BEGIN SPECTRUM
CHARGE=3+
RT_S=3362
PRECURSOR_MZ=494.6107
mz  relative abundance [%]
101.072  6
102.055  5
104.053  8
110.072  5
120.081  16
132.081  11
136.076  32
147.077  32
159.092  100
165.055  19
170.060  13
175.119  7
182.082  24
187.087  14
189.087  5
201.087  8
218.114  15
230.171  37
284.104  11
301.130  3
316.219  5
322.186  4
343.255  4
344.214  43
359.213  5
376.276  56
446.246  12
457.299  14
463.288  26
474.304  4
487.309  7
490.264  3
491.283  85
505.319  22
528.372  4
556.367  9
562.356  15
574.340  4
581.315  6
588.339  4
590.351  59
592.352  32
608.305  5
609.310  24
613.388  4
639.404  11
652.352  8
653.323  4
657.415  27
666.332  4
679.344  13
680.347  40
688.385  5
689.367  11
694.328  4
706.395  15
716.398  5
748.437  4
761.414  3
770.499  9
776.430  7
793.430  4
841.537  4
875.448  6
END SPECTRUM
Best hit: [TMT6plex]-NFVWNSEK[TMT6plex]
Assignment confidence: 99%
PTMs: a TMT 6/10/11-plex tag on the N-terminus and a TMT 6/10/11-plex tag on K8 | Elemental formula: C63[13C]8H106N14[15N]2O18 | Monoisotopic mass: 1480.8080 Da | Share of listed intensity explained: 56% | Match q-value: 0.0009 | From protein: Sodium/potassium-transporting ATPase subunit beta (ATP1B1, I3KT86) | Position in protein: 13-20 | Taxon: Oreochromis niloticus | Order not shown by the fragments: none
Annotation: E immonium = 102.06, F immonium = 120.08, W immonium = 159.09, cleaved tag = 230.17, int. WN = 301.13, a1+ = 316.22, b1+ = 344.21, y1+ = 376.28, a2+ = 463.29, y2-H2O+ = 487.31, b2+ = 491.28, y2+ = 505.32, a3+ = 562.36, y3-H2O+ = 574.34, b3+ = 590.35, y3+ = 592.35, y4-H2O+ = 688.39, y4-NH3+ = 689.37, y4+ = 706.40, a4+ = 748.44, b4+ = 776.43, y5-NH3+ = 875.45

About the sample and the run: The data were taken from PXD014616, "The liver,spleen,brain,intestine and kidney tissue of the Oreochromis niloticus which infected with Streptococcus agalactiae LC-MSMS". In terms of species, the sample is from Oreochromis niloticus niloticus. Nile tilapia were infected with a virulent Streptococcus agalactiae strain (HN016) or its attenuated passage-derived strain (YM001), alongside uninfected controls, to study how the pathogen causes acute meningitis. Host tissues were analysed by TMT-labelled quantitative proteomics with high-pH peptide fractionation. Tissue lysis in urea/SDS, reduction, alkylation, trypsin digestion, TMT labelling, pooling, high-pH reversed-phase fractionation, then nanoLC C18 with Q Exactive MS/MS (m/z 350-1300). Conditions of this sample: fraction: 5. enzyme=trypsin. Recorded with HCD fragmentation (instrument: Q Exactive).